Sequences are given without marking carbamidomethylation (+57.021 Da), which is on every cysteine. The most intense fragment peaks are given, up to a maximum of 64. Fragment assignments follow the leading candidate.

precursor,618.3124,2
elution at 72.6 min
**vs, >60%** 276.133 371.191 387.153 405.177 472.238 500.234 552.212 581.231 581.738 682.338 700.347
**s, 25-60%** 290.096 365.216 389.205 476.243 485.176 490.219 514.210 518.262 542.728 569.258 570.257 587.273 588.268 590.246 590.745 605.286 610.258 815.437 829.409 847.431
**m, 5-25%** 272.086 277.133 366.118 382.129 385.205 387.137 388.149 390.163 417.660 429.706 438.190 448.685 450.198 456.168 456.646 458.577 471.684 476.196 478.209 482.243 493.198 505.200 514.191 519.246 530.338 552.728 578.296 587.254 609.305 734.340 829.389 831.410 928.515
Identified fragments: 389.205 is y3 | 290.096 is b3 | 387.153 is b4 | 500.234 is b5 | 587.273 is b6 | 700.347 is b7 | 847.431 is b8 | 371.191 is y3-H2O | 518.262 is y4-H2O | 519.246 is y4-NH3 | 928.515 is y8-H2O | 272.086 is b3-H2O | 569.258 is b6-H2O | 682.338 is b7-H2O | 829.409 is b8-H2O | 609.305 is p-H2O(2+) | 405.177 is internal FQE
Peptide: SSDPLSLFQEL
Match probability: 99%
Modifications: none
Formula: C55H86N12O20
Intensity explained: 36%
Bond coverage: 6 of 10
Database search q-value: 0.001
Protein match: Probable helicase with zinc finger domain (HELZ, P42694)
Position in protein: 1916-1926
Organism: Homo sapiens
Neutral mass: 1234.610 Da
Specificity: one end was not made by the enzyme

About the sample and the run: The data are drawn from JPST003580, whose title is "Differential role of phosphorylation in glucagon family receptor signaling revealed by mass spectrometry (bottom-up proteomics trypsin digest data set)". The sample was obtained from Homo sapiens. The peptides result from digestion with trypsin.